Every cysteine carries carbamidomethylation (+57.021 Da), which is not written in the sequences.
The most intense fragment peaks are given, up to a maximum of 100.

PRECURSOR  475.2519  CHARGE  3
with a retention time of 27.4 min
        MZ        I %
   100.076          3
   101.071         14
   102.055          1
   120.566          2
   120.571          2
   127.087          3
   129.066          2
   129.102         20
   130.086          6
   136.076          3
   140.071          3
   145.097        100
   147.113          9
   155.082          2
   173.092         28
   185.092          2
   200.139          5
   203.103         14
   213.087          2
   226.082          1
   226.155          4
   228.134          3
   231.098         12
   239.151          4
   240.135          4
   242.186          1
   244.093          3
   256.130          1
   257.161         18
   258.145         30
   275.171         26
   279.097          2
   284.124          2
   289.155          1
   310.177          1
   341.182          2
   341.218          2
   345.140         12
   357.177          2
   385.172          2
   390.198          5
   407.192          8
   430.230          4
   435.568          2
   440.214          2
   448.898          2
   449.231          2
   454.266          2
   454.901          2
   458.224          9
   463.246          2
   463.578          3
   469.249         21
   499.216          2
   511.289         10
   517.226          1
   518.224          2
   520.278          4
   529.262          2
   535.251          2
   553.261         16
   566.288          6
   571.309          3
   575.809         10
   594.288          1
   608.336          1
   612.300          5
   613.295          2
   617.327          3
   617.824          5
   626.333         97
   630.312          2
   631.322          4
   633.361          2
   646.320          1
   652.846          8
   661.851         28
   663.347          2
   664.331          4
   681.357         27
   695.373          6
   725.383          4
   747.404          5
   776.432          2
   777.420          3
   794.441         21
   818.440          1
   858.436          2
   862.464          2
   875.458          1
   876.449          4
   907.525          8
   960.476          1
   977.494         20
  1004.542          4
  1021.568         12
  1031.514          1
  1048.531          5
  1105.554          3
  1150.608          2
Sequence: TATENLIKYDQK (confidence 99%)
Calculated mass: 1422.7355 Da
Precursor mass error: -1.1 ppm
Bond coverage: 11 of 11
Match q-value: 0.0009
Protein match: Chromosome condensation protein dpy-27 (dpy-27, P48996)
Species: Caenorhabditis elegans
Observed mass: 1422.734 Da
Order not shown by the fragments: none
Annotation: 101.071 [immonium Q], 102.055 [immonium E], 129.102 [y1-H2O+], 130.086 [y1-NH3+], 136.076 [immonium Y], 145.097 [a2+], 147.113 [y1+], 155.082 [b2-H2O+], 173.092 [b2+], 200.139 [int NL-CO], 203.103 [int TE-CO], 213.087 [int TE-H2O], 226.082 [int EN-H2O], 228.134 [int NL], 231.098 [int TE], 242.186 [int IK], 244.093 [int EN], 256.130 [b3-H2O+], 257.161 [y2-H2O+], 258.145 [y2-NH3+], 275.171 [y2+], 279.097 [int YD], 341.182 [y5++], 341.218 [int NLI], 345.140 [int TEN], 357.177 [int ENL], 385.172 [b4-H2O+], 390.198 [y3+], 407.192 [int KYD], 454.266 [y7++], 458.224 [int TENL], 469.249 [precursor-H2O+++], 499.216 [b5-H2O+], 511.289 [y8++], 517.226 [b5+], 520.278 [int IKYD], 535.251 [y4-H2O+], 553.261 [y4+], 566.288 [b10-H2O++], 575.809 [y9++], 612.300 [b6-H2O+], 617.327 [y10-H2O++], 617.824 [y10-NH3++], 626.333 [y10++], 630.312 [b6+], 652.846 [y11-H2O++], 661.851 [y11++], 663.347 [y5-H2O+], 664.331 [y5-NH3+], 681.357 [y5+], 725.383 [b7-H2O+], 776.432 [y6-H2O+], 777.420 [y6-NH3+], 794.441 [y6+], 907.525 [y7+], 1004.542 [y8-NH3+], 1021.568 [y8+], 1150.608 [y9+]

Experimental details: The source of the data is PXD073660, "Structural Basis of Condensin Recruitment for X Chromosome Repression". The sample is from Caenorhabditis elegans. Experimental condition: treatment: BS3 cross-linking; dose: 0.5 mM BS3; extract: in-gel trypsin digest of cross-linked bands. Digestion protease: trypsin. Tandem mass spectra were obtained on Orbitrap Ascend.